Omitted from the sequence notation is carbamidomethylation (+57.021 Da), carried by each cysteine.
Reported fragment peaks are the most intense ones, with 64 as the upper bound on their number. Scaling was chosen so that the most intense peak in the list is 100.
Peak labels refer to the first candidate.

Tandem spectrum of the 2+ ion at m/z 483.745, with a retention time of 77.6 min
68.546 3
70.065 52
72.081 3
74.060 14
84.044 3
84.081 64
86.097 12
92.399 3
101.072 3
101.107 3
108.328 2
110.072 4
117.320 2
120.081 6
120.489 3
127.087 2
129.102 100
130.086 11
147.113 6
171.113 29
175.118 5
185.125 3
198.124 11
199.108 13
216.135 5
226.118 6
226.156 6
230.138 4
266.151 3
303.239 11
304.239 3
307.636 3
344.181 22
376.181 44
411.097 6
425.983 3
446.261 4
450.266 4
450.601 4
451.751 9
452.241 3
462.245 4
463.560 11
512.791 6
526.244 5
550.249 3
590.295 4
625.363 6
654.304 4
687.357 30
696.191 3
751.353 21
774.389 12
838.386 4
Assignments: y1 at 175.118, y4 at 526.244, y5 at 654.304, y6 at 751.353, y6²⁺ at 376.181, y7 at 838.386, b2 at 216.135, y4-CH4SO at 462.245, y6-CH4SO at 687.357, y6-CH4SO²⁺ at 344.181, y7-CH4SO at 774.389, b2-H2O at 198.124, b2-NH3 at 199.108, a1 at 101.107, imm P at 70.065, imm Q-NH3 at 84.044, imm K-NH3 at 84.081, imm Q at 101.072, imm F at 120.081
Plausible peptides:
  KSPQFGM[Oxidation]R - firm
Matched intensity: 51%; Backbone bonds with an ion: 5 of 7; Order taken from the database: F5-M7

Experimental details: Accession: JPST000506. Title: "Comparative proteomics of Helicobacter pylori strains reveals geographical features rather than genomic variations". Conditions of this sample: organism: Helicobacter pylori. The protease used was trypsin.